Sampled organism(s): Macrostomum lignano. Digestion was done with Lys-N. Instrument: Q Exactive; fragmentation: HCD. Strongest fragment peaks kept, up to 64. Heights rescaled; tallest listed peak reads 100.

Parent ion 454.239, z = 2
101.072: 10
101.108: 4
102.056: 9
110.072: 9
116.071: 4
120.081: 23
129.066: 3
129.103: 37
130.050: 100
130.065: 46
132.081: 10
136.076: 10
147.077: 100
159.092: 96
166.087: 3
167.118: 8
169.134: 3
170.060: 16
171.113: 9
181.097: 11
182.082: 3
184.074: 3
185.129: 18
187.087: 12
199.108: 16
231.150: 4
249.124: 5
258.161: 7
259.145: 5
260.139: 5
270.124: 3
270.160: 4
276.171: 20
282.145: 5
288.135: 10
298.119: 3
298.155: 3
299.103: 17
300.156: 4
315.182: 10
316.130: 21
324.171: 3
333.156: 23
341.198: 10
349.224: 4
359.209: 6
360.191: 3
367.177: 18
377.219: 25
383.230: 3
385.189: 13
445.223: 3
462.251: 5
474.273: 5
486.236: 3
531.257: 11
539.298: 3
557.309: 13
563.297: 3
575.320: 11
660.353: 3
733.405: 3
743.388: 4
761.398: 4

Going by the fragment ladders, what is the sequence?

Taking the precursor at m/z 454.239 with its charge of 2+, we get a neutral mass of 906.463 Da.

Start at 19.018 (water plus a proton) and follow the y series from the C-terminus:
y1 147.077: +128.059 = Q
y2 333.156: +186.079 = W
y4 531.257: +198.101 = maybe P + T; order not shown
Gap from the last y ion to MH+: 376.21 = a stretch that the mass alone does not identify

b ions: N-terminus first, starting mass one proton (1.007):
b2 276.171: +275.164 = maybe F + K; order not shown
b3 377.219: +101.048 = T
b4 474.273: +97.054 = P
b5 575.320: +101.047 = T
b6 761.398: +186.078 = W
(MH+ - H2O) less the final b ion: 128.06 = Q

Partial sequence: [gap 275.164]TPTWQ.

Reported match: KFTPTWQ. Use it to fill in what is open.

275.164 Da is KF, whose residues add up to 275.163.
The whole peptide comes to 906.460 Da, against 906.463 measured.

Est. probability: 99%
Ions assigned: y1-NH3 = 130.05; y1 = 147.08; W immonium = 159.09; b3 = 377.22; y2 = 333.16; F immonium = 120.08; y2-NH3 = 316.13; b2 = 276.17; PTW-H2O internal = 367.18; TP internal = 199.11; PTW internal = 385.19; b5-H2O = 557.31; b5 = 575.32; TP-H2O internal = 181.10; y4 = 531.26; TW internal = 288.14; Q immonium = 101.07; TP-CO internal = 171.11; b2-H2O = 258.16; b3-H2O = 359.21; FT internal = 249.12; TPT-H2O internal = 282.15; b4 = 474.27; b2-NH3 = 259.15; TW-CO internal = 260.14; b6 = 761.40; TPT internal = 300.16; a3 = 349.22; a1 = 101.11; b6-H2O = 743.39; b3-NH3 = 360.19; TPTW internal = 486.24; a6 = 733.41; TW-H2O internal = 270.12; y1-H2O = 129.07